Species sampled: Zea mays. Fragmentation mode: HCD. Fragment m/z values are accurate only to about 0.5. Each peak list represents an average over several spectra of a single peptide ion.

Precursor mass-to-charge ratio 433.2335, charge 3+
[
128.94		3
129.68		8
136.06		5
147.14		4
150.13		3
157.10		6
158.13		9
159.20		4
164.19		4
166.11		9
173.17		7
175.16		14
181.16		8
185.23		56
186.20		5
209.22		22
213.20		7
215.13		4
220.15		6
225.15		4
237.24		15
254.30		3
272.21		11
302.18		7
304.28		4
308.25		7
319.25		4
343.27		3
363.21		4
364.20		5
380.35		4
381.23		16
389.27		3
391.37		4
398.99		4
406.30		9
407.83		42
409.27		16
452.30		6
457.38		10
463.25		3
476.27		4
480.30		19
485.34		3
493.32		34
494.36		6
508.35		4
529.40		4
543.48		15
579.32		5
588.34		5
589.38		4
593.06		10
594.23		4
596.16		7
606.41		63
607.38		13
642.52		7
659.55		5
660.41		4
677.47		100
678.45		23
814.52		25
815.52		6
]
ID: LVGDVHAISSSGR
Confidence: confident, 99%
Explained intensity: 63%
Residues whose order the peaks leave open: G3-D4, S11-G12
Fragment ions: 175.16 [y1]; 319.25 [y3]; 406.30 [y4]; 493.32 [y5]; 606.41 [y6]; 677.47 [y7]; 814.52 [y8]; 407.83 [y8++]; 272.21 [y8+++]; 457.38 [y9++]; 543.48 [y11++]; 593.06 [y12++]; 213.20 [b2]; 158.13 [y1-NH3]; 389.27 [y4-NH3]; 476.27 [y5-NH3]; 185.23 [a2]; 494.36 [y5 isotope]; 607.38 [y6 isotope]; 678.45 [y7 isotope]; 815.52 [y8 isotope]